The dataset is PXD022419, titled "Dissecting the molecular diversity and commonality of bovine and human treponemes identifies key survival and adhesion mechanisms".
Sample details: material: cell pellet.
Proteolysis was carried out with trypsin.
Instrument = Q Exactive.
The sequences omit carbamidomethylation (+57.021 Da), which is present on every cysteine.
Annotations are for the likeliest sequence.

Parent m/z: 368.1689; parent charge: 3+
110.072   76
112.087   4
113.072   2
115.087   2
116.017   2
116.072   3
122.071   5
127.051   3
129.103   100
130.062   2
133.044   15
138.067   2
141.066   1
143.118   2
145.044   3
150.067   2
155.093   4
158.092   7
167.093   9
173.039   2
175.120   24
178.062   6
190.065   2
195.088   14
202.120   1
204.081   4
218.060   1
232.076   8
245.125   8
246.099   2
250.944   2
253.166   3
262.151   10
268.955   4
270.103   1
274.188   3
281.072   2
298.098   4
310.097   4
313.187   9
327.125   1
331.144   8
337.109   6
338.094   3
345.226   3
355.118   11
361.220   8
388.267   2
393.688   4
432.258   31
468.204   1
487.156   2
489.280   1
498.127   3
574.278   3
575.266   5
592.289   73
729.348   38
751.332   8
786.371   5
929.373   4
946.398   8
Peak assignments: y1 +R = 175.120, y2 +S = 262.151, y3 +V = 361.220, y4 +A = 432.258, y5 +C = 592.289, y6 +H = 729.348, y7 +G = 786.371, y7(2+) = 393.688, y8 +C = 946.398, y1-NH3 = 158.092, y2-NH3 = 245.125, y5-H2O = 574.278, y5-NH3 = 575.266, y8-NH3 = 929.373, a2 = 129.103, internal-GH-CO = 167.093, internal-CG-CO = 190.065, internal-GH = 195.088, internal-CA-CO = 204.081, internal-CG = 218.060, internal-CA = 232.076, internal-HC-CO = 270.103, internal-HC = 298.098, internal-CAV = 331.144, internal-CGH = 355.118, internal-HCAV = 468.204, immonium H = 110.072, immonium R-NH3 = 112.087, immonium C(cam) = 133.044
Top hit: GVCGHCAVSR (0.99)
Modified residues: only the fixed ones
Molecular formula: C42H71N17O14S2
Precursor mass error: +3.7 ppm
Share of listed intensity explained: 83%
Protein match: GAF domain-containing protein (HMPREF9195_01033, A0AA87TF97)
Measured neutral mass: 1101.485 Da